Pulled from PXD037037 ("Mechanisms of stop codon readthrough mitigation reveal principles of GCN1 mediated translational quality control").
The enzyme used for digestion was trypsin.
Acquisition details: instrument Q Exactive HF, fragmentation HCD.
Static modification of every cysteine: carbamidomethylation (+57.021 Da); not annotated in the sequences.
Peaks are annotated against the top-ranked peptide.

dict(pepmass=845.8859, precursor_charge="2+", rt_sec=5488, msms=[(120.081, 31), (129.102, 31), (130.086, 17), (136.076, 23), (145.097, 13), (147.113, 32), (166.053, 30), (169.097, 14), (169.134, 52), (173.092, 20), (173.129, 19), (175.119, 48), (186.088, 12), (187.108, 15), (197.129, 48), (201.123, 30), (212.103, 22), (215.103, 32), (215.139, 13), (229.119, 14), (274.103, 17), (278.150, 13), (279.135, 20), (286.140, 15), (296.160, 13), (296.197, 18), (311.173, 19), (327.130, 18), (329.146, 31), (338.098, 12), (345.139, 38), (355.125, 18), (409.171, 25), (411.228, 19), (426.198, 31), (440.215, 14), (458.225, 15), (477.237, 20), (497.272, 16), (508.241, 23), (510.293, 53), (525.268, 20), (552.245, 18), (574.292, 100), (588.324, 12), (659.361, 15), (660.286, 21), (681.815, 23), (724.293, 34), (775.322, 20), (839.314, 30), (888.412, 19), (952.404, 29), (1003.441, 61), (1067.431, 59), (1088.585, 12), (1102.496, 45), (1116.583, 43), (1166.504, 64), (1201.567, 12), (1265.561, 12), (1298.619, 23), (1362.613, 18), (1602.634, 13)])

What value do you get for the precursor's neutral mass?
Neutral mass = 2 × (m/z − 1.00728) = 1689.757 Da.

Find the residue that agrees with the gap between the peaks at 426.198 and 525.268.
The difference is 99.070, which corresponds to valine (V), residue mass 99.068.

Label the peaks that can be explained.
175.119: y1
187.108: a2
215.103: b2
286.140: internal-LDG
296.197: internal-PVV
311.173: internal-NPV
327.130: internal-DNP
329.146: b3
409.171: b4-NH3
426.198: b4
497.272: a5
508.241: b5-NH3
525.268: b5
552.245: y4
681.815: y12++
724.293: y6
775.322: y7-CH4SO
839.314: y7
888.412: y8-CH4SO
952.404: y8
1067.431: y9
1102.496: y10-CH4SO
1166.504: y10
1201.567: y11-CH4SO
1265.561: y11
1298.619: y12-CH4SO
1362.613: y12

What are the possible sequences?
VDNPVVDLDGDEM[Oxidation]TR (0.99)

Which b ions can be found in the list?
b2, b3, b4 and b5.

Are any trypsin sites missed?
Missed sites: 0.

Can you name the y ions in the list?
y1, y4, y6, y7, y8, y9, y10, y11 and y12.